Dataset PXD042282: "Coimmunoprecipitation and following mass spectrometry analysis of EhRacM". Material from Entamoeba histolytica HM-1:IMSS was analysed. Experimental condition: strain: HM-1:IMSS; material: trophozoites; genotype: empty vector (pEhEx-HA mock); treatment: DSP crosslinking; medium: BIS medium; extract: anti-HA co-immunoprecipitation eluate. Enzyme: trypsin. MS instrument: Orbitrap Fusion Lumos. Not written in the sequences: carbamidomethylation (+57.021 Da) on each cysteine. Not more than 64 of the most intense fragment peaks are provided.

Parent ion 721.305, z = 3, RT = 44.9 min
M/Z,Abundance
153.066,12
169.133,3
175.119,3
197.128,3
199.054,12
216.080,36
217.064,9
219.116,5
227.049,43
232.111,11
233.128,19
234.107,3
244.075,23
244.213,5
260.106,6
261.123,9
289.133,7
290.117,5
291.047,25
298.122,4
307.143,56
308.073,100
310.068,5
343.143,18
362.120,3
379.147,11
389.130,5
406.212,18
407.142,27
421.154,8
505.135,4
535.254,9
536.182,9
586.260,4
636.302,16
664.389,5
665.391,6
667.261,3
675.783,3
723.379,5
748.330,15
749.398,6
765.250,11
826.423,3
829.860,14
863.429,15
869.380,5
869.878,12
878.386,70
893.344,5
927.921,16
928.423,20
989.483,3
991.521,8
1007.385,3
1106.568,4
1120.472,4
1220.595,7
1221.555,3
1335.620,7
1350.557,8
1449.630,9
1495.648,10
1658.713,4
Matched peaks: b2 at 308.073 | y14^2 at 878.386 | y2 at 307.143 | b3 at 407.142 | b2-CH4SO at 244.075 | y15^2 M+1 at 928.423 | PY-CO internal at 233.128 | y3 at 406.212 | b3-CH4SO at 343.143 | y5 at 636.302 | y15^2 at 927.921 | y12^2 at 748.330 | y7 at 863.429 | y13^2 at 829.860 | y14-NH3^2 at 869.878 | PYCDND internal at 765.250 | a3 at 379.147 | VC-CO internal at 232.111 | y12 at 1495.648 | y4 at 535.254 | PYCD internal at 536.182 | PY internal at 261.123 | PYC internal at 421.154 | y8 at 991.521 | y2-H2O at 289.133 | y11 at 1335.620 | y10 at 1220.595 | VC internal at 260.106 | y14-H2O^2 at 869.380 | b3-H2O at 389.130 | y2-NH3 at 290.117 | y13 at 1658.713 | CDND internal at 505.135 | VP internal at 197.128 | b5 at 667.261 | VP-CO internal at 169.133
Sequence: CM(+15.99)VPYCDNDKNLTEVCK 0.99
Modified residues: oxidation on M2
Formula: C87H140N24O32S4
Calculated monoisotopic mass: 2160.8948 Da
Explained intensity: 71%
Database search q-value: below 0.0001
Observed mass: 2160.893 Da
Order taken from the database: C1-M2, N8-D9, N11-L12, C16-K17